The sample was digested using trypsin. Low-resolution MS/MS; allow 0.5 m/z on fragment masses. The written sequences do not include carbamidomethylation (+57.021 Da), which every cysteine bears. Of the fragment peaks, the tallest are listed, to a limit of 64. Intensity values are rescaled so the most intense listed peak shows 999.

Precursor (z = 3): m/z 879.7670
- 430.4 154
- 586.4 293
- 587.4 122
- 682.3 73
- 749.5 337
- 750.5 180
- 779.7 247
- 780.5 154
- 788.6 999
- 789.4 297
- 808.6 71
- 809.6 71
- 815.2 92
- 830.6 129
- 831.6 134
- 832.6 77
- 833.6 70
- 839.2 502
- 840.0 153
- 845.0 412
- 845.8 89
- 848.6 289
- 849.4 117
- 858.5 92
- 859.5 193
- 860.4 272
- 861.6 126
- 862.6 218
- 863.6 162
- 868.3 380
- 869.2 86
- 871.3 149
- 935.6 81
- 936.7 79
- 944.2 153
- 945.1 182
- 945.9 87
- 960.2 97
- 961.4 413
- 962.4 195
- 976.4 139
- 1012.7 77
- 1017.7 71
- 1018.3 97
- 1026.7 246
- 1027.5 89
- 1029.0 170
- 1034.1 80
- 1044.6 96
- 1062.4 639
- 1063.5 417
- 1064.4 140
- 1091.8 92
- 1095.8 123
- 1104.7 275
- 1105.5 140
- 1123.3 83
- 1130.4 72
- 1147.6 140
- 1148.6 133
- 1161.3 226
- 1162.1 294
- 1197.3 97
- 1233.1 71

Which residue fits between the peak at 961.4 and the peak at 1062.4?
gap=101.0; residue=threonine (T); residue mass=101.0

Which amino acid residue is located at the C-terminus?
It is arginine (R).

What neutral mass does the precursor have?
It comes to 2636.279 Da, via (m/z − 1.00728) × 3.

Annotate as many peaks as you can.
y15²⁺ (788.6), b9 (1062.4), y16²⁺ (839.2), b9+i (1063.5), b8 (961.4), y7 (749.5), y21²⁺ (1162.1), y6 (586.4), b20²⁺ (1104.7), y8-NH3 (860.4), b18²⁺ (1026.7), b21²⁺ (1161.3), b8+i (962.4), y8-H2O (859.5), b17²⁺ (945.1), y7+i (750.5), y4 (430.4), y11 (1147.6), y9 (976.4), b15²⁺ (831.6), y8-NH3+i (861.6), y6+i (587.4), y18²⁺ (960.2), y13²⁺ (682.3), b18-H2O²⁺ (1017.7)

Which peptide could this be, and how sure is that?
KADQEFELTPDSEGNVQYGVIAAR
Chance of being right: 99%

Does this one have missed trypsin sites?
After K1; 1 in total.

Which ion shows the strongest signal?
m/z 788.6 is assigned as y15²⁺, that is, the last 15 residues (PDSEGNVQYGVIAAR), charge 2+.